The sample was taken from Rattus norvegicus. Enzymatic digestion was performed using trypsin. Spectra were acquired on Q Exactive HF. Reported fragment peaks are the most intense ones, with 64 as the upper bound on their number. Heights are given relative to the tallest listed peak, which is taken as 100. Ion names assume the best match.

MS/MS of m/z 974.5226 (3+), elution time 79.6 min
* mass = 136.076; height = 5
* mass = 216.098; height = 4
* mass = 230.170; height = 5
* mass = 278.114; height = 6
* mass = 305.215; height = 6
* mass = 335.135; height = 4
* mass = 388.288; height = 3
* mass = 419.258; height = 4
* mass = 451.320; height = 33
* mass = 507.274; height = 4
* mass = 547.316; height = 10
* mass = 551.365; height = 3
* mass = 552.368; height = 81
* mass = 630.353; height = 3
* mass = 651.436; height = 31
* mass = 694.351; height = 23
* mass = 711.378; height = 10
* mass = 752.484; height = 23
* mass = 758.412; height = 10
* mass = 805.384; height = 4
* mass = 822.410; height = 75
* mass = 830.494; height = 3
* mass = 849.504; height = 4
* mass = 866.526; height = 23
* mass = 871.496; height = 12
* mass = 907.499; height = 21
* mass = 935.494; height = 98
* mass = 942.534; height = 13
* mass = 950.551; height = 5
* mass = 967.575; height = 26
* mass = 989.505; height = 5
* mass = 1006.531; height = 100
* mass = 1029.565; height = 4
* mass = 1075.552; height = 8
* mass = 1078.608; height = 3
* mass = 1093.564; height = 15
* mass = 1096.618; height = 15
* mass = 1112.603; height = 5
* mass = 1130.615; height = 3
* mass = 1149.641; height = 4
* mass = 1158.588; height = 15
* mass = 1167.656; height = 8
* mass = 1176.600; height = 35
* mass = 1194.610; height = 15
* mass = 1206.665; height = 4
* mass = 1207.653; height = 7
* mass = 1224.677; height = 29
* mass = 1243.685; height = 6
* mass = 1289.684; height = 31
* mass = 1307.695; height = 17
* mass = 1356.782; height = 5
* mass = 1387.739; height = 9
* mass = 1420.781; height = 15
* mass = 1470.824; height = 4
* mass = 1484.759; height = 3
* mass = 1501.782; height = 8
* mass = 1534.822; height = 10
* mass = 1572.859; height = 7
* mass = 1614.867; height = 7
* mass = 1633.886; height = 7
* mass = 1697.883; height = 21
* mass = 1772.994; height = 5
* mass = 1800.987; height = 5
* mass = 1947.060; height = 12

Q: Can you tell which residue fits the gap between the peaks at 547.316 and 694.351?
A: Measured gap 147.035 versus residue mass 147.035: a match to methionine (M) with oxidation.

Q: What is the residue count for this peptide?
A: The peptide has 21 residues.

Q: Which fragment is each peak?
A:
451.320: y1 +K[TMTpro]
552.368: y2 +T
651.436: y3 +V
752.484: y4 +T
866.526: y5 +N
967.575: y6 +T
1096.618: y7 +E
1167.656: y8 +A
1224.677: y9 +G
1387.739: y10 +Y
1501.782: y11 +N
1614.867: y12 +L
419.258: b1 +[TMTpro]-N
547.316: b2 +Q
694.351: b3 +M[Oxidation]
822.410: b4 +Q
935.494: b5 +I
1006.531: b6 +A
1093.564: b7 +S
1194.610: b8 +T
1307.695: b9 +L
1420.781: b10 +L
1534.822: b11 +N
1697.883: b12 +Y
849.504: y5-NH3
950.551: y6-NH3
1078.608: y7-H2O
1149.641: y8-H2O
1206.665: y9-H2O
1207.653: y9-NH3
1484.759: y11-NH3
630.353: b3-CH4SO
758.412: b4-CH4SO
805.384: b4-NH3
871.496: b5-CH4SO
942.534: b6-CH4SO
989.505: b6-NH3
1029.565: b7-CH4SO
1075.552: b7-H2O
1130.615: b8-CH4SO
1176.600: b8-H2O
1289.684: b9-H2O
1356.782: b10-CH4SO
1470.824: b11-CH4SO
1633.886: b12-CH4SO
907.499: a5
216.098: TN internal
278.114: NY internal
335.135: NYG internal
136.076: imm(Y)
305.215: whole tag

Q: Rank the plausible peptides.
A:
- [TMTpro]-NQM[Oxidation]QIASTLLNYGAETNTVTK[TMTpro] (confidence 99%)

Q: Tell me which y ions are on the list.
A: y1, y2, y3, y4, y5, y6, y7, y8, y9, y10, y11 and y12.

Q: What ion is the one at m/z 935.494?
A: The peak at m/z 935.494 belongs to b5, i.e. the first 5 residues (NQMQI), charge 1+.

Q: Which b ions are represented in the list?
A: b1, b2, b3, b4, b5, b6, b7, b8, b9, b10, b11 and b12.